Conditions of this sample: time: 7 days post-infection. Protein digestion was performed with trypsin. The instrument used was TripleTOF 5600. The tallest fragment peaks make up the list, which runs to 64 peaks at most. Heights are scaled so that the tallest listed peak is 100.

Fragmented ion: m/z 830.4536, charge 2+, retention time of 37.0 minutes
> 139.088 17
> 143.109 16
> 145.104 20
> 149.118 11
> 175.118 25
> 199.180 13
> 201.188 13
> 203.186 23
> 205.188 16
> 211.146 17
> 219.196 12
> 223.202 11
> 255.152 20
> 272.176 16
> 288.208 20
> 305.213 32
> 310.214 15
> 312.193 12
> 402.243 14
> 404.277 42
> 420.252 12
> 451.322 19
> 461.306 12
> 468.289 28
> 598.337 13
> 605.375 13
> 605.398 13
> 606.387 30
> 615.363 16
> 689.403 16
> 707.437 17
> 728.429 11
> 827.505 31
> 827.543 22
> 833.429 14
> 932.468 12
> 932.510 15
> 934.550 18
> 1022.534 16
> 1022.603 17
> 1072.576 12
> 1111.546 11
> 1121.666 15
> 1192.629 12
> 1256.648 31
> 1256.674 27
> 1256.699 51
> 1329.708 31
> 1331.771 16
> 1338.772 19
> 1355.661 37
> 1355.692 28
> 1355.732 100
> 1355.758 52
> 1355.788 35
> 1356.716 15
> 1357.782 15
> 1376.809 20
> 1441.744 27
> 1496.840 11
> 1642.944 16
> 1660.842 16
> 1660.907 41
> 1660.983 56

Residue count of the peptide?
The peptide has 12 residues.

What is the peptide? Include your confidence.
[iTRAQ8plex]-VGQEDVLFPVPR
Certainty: 0.99

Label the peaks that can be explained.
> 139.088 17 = none
> 143.109 16 = none
> 145.104 20 = none
> 149.118 11 = none
> 175.118 25 = y1
> 199.180 13 = none
> 201.188 13 = none
> 203.186 23 = none
> 205.188 16 = none
> 211.146 17 = none
> 219.196 12 = none
> 223.202 11 = none
> 255.152 20 = none
> 272.176 16 = y2
> 288.208 20 = none
> 305.213 32 = intact tag
> 310.214 15 = none
> 312.193 12 = none
> 402.243 14 = none
> 404.277 42 = b1
> 420.252 12 = none
> 451.322 19 = none
> 461.306 12 = b2
> 468.289 28 = y4
> 598.337 13 = y5-NH3
> 605.375 13 = none
> 605.398 13 = none
> 606.387 30 = none
> 615.363 16 = y5
> 689.403 16 = none
> 707.437 17 = none
> 728.429 11 = none
> 827.505 31 = y7
> 827.543 22 = none
> 833.429 14 = b5
> 932.468 12 = none
> 932.510 15 = b6
> 934.550 18 = none
> 1022.534 16 = none
> 1022.603 17 = none
> 1072.576 12 = none
> 1111.546 11 = none
> 1121.666 15 = none
> 1192.629 12 = b8
> 1256.648 31 = none
> 1256.674 27 = y11
> 1256.699 51 = none
> 1329.708 31 = none
> 1331.771 16 = none
> 1338.772 19 = none
> 1355.661 37 = none
> 1355.692 28 = none
> 1355.732 100 = none
> 1355.758 52 = none
> 1355.788 35 = none
> 1356.716 15 = none
> 1357.782 15 = none
> 1376.809 20 = none
> 1441.744 27 = none
> 1496.840 11 = none
> 1642.944 16 = none
> 1660.842 16 = none
> 1660.907 41 = none
> 1660.983 56 = none

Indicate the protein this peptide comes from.
Alanine--tRNA ligase (AARS2, A0ABI7YUM6), residues 581 to 592.

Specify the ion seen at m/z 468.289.
The peak at m/z 468.289 is the ion y4, which here means the last 4 residues (PVPR), charge 1+.

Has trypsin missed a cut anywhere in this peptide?
No site was missed.